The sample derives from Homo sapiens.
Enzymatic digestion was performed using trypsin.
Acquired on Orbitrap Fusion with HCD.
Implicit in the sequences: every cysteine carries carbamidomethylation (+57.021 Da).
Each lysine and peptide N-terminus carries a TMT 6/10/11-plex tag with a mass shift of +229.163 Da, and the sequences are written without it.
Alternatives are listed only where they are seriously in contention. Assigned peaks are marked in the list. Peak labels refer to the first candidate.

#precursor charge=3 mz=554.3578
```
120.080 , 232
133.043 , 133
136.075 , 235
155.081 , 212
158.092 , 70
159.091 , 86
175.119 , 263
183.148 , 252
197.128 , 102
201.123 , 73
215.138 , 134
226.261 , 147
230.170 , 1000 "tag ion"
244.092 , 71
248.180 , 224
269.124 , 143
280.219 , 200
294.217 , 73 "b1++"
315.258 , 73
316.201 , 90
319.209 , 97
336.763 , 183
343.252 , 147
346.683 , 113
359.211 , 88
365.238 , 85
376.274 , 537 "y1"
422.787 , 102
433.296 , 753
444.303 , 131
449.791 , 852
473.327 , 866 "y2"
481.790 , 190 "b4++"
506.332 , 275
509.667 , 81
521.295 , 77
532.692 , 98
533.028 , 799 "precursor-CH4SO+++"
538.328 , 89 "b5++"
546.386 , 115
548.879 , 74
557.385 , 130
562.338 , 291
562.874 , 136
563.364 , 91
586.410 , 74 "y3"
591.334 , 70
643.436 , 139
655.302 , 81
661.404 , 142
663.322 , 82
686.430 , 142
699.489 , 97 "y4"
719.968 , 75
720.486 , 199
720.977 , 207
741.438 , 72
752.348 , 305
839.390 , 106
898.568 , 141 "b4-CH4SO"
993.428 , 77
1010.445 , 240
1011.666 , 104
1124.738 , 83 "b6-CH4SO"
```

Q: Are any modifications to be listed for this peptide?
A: Yes, list oxidation on M3.

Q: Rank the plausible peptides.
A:
1) KLM(ox)DLLPK (prob. 98%)

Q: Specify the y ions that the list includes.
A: y1, y2, y3 and y4.